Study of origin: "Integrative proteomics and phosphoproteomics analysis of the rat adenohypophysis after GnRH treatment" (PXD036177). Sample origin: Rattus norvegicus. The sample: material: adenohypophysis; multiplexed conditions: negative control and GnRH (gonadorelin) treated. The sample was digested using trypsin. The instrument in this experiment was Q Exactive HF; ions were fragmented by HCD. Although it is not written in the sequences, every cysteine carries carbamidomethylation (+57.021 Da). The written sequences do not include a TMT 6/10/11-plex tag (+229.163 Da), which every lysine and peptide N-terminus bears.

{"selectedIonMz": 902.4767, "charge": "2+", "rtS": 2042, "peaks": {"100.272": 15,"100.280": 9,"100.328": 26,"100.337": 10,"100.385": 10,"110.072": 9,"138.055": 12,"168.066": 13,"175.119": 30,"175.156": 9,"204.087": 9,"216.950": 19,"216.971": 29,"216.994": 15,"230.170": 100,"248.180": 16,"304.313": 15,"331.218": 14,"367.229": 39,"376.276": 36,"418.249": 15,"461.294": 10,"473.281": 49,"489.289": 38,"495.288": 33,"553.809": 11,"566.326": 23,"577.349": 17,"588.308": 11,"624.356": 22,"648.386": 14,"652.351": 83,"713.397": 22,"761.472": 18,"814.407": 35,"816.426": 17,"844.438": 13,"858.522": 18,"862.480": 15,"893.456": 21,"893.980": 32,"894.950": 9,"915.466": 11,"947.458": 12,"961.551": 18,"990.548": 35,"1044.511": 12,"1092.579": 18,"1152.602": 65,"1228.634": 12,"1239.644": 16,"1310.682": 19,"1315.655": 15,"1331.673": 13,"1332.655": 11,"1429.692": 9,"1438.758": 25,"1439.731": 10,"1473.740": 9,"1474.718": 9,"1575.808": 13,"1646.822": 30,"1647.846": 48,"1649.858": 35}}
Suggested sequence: TSAYPLQPEDANLR
Probability: 99%
Theoretical neutral mass: 1802.9366 Da; Mass error: +1.3 ppm; Backbone bonds with an ion: 9 of 13; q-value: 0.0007
Peak annotations: 175.119 (y1) | 230.170 (whole tag) | 331.218 (b1) | 418.249 (b2) | 461.294 (a3) | 473.281 (y4) | 489.289 (b3) | 588.308 (y5) | 624.356 (a4) | 652.351 (b4) | 814.407 (y7) | 862.480 (b6) | 893.456 (precursor-18^2) | 893.980 (precursor-17^2) | 990.548 (b7) | 1152.602 (y10) | 1315.655 (y11) | 1331.673 (b10) | 1473.740 (y13)